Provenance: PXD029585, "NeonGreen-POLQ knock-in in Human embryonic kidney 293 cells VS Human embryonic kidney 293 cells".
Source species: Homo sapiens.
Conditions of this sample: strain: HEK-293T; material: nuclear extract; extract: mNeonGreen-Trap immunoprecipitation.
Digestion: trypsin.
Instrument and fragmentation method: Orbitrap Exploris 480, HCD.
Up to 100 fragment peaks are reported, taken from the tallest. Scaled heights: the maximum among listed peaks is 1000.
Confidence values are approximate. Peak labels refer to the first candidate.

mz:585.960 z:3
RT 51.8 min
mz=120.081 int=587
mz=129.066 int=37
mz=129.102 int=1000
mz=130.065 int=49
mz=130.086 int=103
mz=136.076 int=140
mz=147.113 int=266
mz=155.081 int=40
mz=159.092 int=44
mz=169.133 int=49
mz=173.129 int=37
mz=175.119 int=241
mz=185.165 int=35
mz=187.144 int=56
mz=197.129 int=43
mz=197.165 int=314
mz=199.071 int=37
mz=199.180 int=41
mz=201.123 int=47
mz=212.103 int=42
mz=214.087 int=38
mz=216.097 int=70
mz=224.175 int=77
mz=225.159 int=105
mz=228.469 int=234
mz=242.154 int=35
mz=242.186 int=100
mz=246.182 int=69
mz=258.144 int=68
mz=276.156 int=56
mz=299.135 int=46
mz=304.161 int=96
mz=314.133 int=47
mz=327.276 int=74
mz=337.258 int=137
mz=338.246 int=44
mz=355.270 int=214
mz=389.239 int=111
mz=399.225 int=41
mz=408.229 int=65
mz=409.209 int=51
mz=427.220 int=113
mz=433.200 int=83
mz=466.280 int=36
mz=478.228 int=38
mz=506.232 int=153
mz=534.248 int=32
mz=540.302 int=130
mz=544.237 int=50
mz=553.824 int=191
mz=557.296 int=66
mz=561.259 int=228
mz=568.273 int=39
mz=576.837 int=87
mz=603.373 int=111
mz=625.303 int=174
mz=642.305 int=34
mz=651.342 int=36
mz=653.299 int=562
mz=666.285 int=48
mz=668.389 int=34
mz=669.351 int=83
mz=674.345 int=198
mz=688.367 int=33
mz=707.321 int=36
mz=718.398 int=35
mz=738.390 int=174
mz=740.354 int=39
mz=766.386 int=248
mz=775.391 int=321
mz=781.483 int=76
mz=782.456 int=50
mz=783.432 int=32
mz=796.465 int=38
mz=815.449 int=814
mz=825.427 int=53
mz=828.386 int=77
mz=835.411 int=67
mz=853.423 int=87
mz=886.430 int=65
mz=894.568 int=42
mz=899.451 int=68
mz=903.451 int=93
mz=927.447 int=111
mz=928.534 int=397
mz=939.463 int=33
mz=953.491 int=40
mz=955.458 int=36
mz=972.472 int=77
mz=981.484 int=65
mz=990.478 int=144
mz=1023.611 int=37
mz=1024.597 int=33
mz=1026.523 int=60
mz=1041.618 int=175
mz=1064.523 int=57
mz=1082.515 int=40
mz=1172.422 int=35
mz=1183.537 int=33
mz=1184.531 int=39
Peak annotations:
- y(1) +R, 175.119
- y(2) +E, 304.161
- y(3) +E, 433.200
- y(4) +Q, 561.259
- y(5) +L, 674.345
- y(6) +T, 775.391
- y(7) +Q, 903.451
- y(8) +S, 990.478
- b(4), 506.232
- b(5) +F, 653.299
- b(6) +I, 766.386
- b(7) +S, 853.423
- b(7)^2, 427.220
- b(8) +Q, 981.484
- b(9) +T, 1082.515
- y(4)-NH3, 544.237
- y(7)-NH3, 886.430
- y(8)-H2O, 972.472
- b(7)-H2O, 835.411
- b(9)-H2O, 1064.523
- a(5), 625.303
- a(6), 738.390
- a(7), 825.427
- immonium F, 120.081
- immonium Y, 136.076
Call: REYGFISQTLQEER
Probability correct: 99%
Modified residues: none | Theoretical neutral mass: 1754.8588 Da | Cleavages seen: 10 of 13 | Protein match: Transmembrane and coiled-coil domain protein 3 (TMCC3, Q9ULS5) | Taxon: Homo sapiens | Residues whose order the peaks leave open: R1-G4
Likely interfering peptide: KLLPDTILEK, charge 2, m/z 585.36; its peaks: y(1) 147.113, b(2) 242.186, y(2) 276.156, b(3) 355.270, y(3) 389.239, y(5) 603.373, y(6) 718.398, b(7) 781.483, y(7) 815.449, b(8) 894.568, y(8) 928.534, b(9) 1023.611, y(9) 1041.618